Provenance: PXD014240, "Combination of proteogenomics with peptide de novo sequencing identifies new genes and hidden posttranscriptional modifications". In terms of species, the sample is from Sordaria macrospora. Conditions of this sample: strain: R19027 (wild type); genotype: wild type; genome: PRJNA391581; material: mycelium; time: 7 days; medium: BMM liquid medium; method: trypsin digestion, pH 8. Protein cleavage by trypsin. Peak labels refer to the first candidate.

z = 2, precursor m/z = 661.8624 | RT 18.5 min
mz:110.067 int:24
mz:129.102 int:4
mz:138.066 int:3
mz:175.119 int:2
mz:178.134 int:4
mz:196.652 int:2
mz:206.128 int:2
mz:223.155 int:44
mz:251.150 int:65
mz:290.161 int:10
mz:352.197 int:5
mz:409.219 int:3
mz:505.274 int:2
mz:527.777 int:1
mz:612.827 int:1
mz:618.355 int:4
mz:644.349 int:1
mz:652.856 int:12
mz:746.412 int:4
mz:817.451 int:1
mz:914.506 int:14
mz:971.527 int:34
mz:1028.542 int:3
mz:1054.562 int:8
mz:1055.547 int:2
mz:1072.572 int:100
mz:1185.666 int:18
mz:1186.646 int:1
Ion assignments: {"y1": 175.119, "y4": 505.274, "y5": 618.355, "y6": 746.412, "y7": 817.451, "y8": 914.506, "y9": 971.527, "y10": 1072.572, "y11": 1185.666, "b2": 251.150, "b3": 352.197, "b4": 409.219, "y10-H2O": 1054.562, "y10-NH3": 1055.547, "a2": 223.155, "precursor-H2O^2+": 652.856}
Peptide candidates:
1. HLTGPAQLTQTR (prob. 0.99)
Modified residues: none; Elemental formula: C56H95N19O18; Precursor error: -0.0 ppm; Matched intensity: 85%; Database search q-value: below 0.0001; From protein: EDE1 protein (SMACR_08160, A0A8S8ZCT8); Location: 269-280